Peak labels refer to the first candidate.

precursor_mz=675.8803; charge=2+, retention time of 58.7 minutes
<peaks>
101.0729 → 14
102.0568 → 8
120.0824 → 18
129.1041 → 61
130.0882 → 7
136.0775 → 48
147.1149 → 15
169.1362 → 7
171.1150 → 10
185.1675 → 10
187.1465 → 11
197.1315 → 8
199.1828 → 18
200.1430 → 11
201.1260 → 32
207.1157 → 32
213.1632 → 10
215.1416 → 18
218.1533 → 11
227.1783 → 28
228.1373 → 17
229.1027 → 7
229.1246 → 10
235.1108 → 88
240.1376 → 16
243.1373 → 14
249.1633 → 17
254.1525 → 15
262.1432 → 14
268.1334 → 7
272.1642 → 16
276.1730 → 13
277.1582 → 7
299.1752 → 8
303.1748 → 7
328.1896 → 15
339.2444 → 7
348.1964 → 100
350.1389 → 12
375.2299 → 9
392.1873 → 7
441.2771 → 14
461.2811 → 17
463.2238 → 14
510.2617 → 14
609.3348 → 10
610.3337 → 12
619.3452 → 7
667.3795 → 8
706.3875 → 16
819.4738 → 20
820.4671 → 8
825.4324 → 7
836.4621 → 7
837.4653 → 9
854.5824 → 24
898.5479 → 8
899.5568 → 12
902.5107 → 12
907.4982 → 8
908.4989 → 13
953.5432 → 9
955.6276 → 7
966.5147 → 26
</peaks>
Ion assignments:
147.1149: y1 +K
262.1432: y2 +D
375.2299: y3 +L
706.3875: y6 +SMI
819.4738: y7 +L
966.5147: y8 +M[Oxidation]
171.1150: b2 +IG
272.1642: b3 +T
129.1041: y1-H2O
130.0882: y1-NH3
902.5107: y8-CH4SO
610.3337: y11-H2O 2+
254.1525: b3-H2O
Best candidate: IGTIM[Oxidation]LSMILDK
Probability: 99%
PTMs: oxidation on M5 | Calculated monoisotopic mass: 1349.7298 Da | Backbone bonds with an ion: 8 of 11 | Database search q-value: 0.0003 | Source protein: Acetyltransferase, GNAT family (C122C_0710, A0ABP2B5Q5) | Residues: 83-94 | Observed mass: 1349.746 Da | Residues whose order the peaks leave open: I1-G2, S7-I9

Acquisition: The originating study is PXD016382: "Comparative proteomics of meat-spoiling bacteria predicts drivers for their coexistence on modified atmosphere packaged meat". Experimental condition: material: bacterial cells; medium: meat simulation medium; time: exponential growth phase. Proteolytic enzyme: trypsin. Fragment spectra were generated by HCD and measured on Q Exactive HF-X.